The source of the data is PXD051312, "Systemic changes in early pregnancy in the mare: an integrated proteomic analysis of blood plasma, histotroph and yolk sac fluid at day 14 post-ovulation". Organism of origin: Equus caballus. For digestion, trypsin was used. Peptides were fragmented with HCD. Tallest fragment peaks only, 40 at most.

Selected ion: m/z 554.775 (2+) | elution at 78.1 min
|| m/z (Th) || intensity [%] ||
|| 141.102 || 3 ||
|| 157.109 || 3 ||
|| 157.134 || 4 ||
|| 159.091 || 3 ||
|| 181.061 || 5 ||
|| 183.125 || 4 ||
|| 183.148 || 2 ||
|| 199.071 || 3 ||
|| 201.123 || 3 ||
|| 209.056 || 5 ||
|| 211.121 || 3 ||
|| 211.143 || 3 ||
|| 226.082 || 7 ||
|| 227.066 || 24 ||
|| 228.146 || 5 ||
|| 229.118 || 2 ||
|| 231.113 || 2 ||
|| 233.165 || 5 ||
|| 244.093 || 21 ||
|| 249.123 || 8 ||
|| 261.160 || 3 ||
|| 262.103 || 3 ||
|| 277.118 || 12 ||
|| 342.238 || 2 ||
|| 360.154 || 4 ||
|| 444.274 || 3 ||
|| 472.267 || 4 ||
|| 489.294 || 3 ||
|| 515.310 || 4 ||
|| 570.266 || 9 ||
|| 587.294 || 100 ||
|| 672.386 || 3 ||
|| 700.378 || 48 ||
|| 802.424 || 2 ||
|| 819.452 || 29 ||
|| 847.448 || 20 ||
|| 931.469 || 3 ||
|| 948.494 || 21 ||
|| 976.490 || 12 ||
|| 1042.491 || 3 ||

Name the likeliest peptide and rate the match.
- RAPFDLFEN - very high, 99%

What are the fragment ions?
b5 587.29
b6 700.38
a7 819.45
y2-H2O 244.09
a8 948.49
b7 847.45
internal-FE 277.12
b8 976.49
b5-NH3 570.27
internal-FE-CO 249.12
b2 228.15
internal-LF-CO 233.17
internal-PFD 360.15
b4 472.27
b2-NH3 211.12
y2 262.10
a4 444.27
internal-LF 261.16
a6 672.39
internal-DL-CO 201.12
internal-DL 229.12

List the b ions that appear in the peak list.
b2, b4, b5, b6, b7 and b8.

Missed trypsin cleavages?
Cleavage did not occur after R1; the total is 1.